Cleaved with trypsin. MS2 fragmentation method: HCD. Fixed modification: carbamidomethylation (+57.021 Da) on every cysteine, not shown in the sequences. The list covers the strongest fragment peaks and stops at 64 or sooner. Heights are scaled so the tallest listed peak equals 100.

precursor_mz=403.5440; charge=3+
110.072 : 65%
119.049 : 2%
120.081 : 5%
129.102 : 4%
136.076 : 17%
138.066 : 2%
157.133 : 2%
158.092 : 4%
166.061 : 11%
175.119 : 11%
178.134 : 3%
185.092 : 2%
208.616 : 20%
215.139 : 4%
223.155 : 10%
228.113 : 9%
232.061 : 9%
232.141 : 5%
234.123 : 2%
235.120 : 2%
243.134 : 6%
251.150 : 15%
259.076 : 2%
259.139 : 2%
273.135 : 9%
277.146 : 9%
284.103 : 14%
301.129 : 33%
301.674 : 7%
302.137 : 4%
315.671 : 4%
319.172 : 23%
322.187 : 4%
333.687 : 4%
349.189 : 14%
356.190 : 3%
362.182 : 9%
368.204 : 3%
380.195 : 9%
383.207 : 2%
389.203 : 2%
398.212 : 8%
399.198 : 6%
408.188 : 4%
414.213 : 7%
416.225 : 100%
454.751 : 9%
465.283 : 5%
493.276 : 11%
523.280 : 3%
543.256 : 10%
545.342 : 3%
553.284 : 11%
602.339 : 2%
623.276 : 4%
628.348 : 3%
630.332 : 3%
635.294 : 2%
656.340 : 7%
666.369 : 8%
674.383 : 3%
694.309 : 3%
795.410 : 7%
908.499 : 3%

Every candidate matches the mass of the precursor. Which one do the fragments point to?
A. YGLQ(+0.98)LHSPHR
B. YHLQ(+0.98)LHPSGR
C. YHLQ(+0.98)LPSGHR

B

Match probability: 99%
Matched peaks:
y1	175.119
y2	232.141
y3	319.172
y4	416.225
y4++	208.616
y5	553.284
y5++	277.146
y6	666.369
y6++	333.687
y7	795.410
y7++	398.212
y8	908.499
y8++	454.751
y9++	523.280
y9+++	349.189
b2	301.129
b3	414.213
b4	543.256
b5	656.340
y1-NH3	158.092
y4-NH3	399.198
y7-H2O++	389.203
a2	273.135
a5	628.348
internal-PS	185.092
internal-LQ(+0.98)-CO	215.139
internal-HL-CO	223.155
internal-HP	235.120
internal-LQ(+0.98)	243.134
internal-HL	251.150
internal-HLQ(+0.98)	380.195
internal-HLQ(+0.98)L	493.276
immonium H	110.072
immonium Y	136.076